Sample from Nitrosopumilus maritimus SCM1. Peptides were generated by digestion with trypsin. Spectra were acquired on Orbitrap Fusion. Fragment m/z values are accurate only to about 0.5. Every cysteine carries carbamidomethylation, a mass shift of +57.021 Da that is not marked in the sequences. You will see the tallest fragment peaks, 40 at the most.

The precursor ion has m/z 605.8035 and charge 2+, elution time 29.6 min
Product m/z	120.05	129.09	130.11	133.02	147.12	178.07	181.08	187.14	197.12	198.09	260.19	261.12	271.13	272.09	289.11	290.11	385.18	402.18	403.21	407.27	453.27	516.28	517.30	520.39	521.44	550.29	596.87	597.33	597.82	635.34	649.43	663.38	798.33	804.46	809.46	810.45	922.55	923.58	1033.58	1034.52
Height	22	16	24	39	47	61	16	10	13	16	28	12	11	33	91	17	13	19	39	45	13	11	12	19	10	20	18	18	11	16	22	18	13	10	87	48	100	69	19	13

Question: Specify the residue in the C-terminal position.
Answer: Lysine, i.e. K.

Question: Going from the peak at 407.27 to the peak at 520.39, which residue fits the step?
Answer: For a gap of 113.12, the match is leucine or isoleucine (L/I), with residue mass 113.08.

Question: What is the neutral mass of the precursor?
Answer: From (m/z − 1.00728) × 2 we get 1209.592 Da.

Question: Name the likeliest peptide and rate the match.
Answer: CQICEIFIK [0.99]

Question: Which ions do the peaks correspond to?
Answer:
147.12: y1
260.19: y2
407.27: y3
520.39: y4
649.43: y5
809.46: y6
922.55: y7
289.11: b2
402.18: b3
804.46: b6
129.09: y1-H2O
130.11: y1-NH3
1033.58: y8-NH3
271.13: b2-H2O
272.09: b2-NH3
385.18: b3-NH3
133.02: a1
596.87: p-H2O^2
120.05: imm F
810.45: y6 isotope
923.58: y7 isotope
1034.52: y8-NH3 isotope

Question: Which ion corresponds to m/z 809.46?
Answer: m/z 809.46 = y6; the last 6 residues (CEIFIK), charge 1+.